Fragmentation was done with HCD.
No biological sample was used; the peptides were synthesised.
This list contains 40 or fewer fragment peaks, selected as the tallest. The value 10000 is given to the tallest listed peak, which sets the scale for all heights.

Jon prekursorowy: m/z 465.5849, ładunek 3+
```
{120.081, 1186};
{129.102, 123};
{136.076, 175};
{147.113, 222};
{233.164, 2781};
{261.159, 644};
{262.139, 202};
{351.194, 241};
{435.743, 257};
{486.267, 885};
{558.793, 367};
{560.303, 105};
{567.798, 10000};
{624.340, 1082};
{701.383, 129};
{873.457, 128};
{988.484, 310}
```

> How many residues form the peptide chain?
The peptide has 12 residues.

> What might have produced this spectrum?
FIYTGRAPNLDK
Probability correct: 99%

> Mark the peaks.
y1 (147.113), y2 (262.139), y8++ (435.743), y9++ (486.267), y10++ (567.798), y11++ (624.340), b2 (261.159), y1-H2O (129.102), b10-NH3++ (558.793), a2 (233.164), imm(F) (120.081), imm(Y) (136.076)

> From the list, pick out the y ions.
y1, y2, y8, y9, y10 and y11.

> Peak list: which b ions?
b2.